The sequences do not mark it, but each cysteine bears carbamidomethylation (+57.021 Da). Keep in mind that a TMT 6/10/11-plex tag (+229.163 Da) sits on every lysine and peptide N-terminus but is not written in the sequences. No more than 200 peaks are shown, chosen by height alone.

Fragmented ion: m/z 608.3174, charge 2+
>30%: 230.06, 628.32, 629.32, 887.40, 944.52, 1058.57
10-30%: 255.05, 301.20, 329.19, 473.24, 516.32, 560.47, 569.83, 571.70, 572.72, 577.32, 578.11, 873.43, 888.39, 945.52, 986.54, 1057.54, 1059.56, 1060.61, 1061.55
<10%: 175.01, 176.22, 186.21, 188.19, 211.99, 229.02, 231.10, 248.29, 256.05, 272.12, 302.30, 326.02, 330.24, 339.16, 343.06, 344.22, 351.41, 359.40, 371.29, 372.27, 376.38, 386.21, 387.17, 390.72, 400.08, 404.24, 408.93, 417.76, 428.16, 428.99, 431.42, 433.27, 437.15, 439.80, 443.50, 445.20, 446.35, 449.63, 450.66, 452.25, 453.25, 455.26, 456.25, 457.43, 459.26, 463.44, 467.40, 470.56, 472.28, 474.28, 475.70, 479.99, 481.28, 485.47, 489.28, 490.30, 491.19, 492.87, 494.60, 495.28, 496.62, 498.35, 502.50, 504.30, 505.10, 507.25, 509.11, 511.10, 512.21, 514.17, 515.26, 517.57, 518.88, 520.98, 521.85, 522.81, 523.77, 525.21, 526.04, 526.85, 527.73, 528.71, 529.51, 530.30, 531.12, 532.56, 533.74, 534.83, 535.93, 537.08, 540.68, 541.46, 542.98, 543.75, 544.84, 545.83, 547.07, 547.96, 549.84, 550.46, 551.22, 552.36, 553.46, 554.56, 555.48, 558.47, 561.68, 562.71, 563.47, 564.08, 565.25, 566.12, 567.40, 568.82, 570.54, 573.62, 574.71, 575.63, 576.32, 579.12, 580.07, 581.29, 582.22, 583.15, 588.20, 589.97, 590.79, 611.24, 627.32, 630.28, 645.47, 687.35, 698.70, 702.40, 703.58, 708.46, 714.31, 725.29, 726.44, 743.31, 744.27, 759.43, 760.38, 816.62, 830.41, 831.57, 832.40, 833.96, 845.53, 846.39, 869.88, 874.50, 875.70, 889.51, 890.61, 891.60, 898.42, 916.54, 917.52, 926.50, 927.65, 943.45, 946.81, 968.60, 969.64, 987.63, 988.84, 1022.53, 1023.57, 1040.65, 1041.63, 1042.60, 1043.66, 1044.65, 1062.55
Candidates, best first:
- VGSDGGGGGAPR, 99%
PTMs: only the fixed ones
Chemical formula: C46[13C]4H83N16[15N]O18
Precursor error: -0.3 ppm
Matched intensity: 34%
Backbone bonds with an ion: 8 of 11
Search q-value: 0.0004
Measured neutral mass: 1214.620 Da
Annotated peaks: 628.32: y8+, 887.40: y11+, 629.32: y8+ M+1, 944.52: b10+, 329.19: b1+, 255.05: y2-NH3+, 301.20: a1+, 473.24: b3+, 945.52: b10+ M+1, 888.39: y11+ M+1, 873.43: b9+, 386.21: b2+, 743.31: y9+, 272.12: y2+, 830.41: y10+, 759.43: b7+, 474.28: b3+ M+1, 874.50: b9+ M+1, 455.26: b3-H2O+, 702.40: b6+, 831.57: y10+ M+1, 725.29: y9-H2O+, 387.17: b2+ M+1, 926.50: b10-H2O+, 627.32: b5-H2O+, 744.27: y9+ M+1, 703.58: b6+ M+1, 760.38: b7+ M+1

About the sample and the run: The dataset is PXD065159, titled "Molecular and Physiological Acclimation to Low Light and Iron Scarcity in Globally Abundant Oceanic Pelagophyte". Origin (species): Pelagomonas calceolata. Experimental condition: strain: CCMP1756; material: cells; medium: Aquil synthetic seawater; mixed conditions: iron replete, deplete and resupply at high and low light, day and night, plus pooled reference; fraction: 9. The peptides come from proteins digested with trypsin. Acquired on LTQ Orbitrap Velos with CID. MS2 resolution: low (0.5 m/z tolerance).